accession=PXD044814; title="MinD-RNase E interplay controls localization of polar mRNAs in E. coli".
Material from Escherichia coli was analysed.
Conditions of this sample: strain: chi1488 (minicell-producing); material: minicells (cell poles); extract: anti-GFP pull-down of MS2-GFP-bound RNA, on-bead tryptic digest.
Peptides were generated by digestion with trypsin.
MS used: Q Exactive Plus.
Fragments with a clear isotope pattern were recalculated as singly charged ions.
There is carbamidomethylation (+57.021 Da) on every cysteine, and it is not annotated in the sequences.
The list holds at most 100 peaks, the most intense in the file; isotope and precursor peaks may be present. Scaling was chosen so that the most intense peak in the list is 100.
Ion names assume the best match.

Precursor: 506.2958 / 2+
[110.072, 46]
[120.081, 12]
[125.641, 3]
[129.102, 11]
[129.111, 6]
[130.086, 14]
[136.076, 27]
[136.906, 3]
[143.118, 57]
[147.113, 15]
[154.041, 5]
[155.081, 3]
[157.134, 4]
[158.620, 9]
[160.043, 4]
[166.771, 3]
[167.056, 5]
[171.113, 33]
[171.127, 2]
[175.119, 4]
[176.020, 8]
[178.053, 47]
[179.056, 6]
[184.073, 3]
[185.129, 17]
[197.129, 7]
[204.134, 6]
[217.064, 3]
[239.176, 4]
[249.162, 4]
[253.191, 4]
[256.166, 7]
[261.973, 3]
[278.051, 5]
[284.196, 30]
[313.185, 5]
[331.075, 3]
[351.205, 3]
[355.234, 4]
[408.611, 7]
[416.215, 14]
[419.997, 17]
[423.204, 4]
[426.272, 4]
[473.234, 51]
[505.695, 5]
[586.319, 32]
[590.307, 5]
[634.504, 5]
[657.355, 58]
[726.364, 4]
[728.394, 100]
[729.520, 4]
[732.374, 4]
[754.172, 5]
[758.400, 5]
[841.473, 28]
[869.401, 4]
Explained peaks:
* 129.102 = y1-18
* 130.086 = y1-17
* 143.118 = a2
* 147.113 = y1
* 155.081 = int(GP)
* 157.134 = int(IA-28)
* 171.113 = b2
* 185.129 = int(IA)
* 204.134 = y2
* 256.166 = int(IAA)
* 284.196 = b3
* 313.185 = int(AALG)
* 355.234 = b4
* 416.215 = y4
* 426.272 = b5
* 473.234 = y5
* 586.319 = y6
* 657.355 = y7
* 728.394 = y8
* 841.473 = y9
Hits:
- GIIAALGPDGK - confident
Modified residues: none
Molecular formula: C45H78N12O14
Precursor error: +1.0 ppm
Share of listed intensity explained: 62%
Species: Escherichia coli
Order taken from the database: G1-I2, P8-D9